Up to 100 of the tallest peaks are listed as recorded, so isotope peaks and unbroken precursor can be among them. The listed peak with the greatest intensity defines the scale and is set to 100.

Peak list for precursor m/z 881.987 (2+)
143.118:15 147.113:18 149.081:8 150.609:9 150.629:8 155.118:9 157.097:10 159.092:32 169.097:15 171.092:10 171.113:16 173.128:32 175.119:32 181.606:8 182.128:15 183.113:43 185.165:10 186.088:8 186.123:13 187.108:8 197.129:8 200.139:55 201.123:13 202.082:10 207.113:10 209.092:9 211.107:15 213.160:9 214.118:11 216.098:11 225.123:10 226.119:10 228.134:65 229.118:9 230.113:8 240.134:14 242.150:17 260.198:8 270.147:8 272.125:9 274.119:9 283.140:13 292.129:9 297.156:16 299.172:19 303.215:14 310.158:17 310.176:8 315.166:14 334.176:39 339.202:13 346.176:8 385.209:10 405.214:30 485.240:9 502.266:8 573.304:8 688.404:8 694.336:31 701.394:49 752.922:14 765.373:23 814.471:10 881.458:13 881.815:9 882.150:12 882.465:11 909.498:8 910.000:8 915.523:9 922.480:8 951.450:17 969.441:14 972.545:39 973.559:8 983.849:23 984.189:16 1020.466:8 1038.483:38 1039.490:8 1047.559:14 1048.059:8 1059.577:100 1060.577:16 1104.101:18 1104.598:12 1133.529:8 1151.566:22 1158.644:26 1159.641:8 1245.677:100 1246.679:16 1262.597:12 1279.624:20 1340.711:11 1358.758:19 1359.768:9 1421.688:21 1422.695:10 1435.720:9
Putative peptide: GIYAISVSGTLPQSTLR (almost certain, 99%)
Molecular formula: C78H131N21O25
Intensity explained: 32%
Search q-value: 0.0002
Observed mass: 1761.959 Da
Order not fixed by the main ion series: G1-I2, P12-L16
What each peak is: 1245.677 (y12), 1059.577 (y10), 701.394 (y6), 334.176 (b3), 972.545 (y9), 175.119 (y1), 405.214 (b4), 1158.644 (y11), 1358.758 (y13), 171.113 (b2), 1060.577 (y10 13C), 1246.679 (y12 13C), 143.118 (a2), 339.202 (int(LPQ)), 814.471 (y7), 1359.768 (y13 13C), 915.523 (y8), 1159.641 (y11 13C)

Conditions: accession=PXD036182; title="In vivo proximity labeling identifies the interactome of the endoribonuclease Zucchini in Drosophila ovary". organism=Drosophila melanogaster. The peptides result from digestion with trypsin. For these measurements the instrument was Orbitrap Eclipse and fragmentation was done by HCD.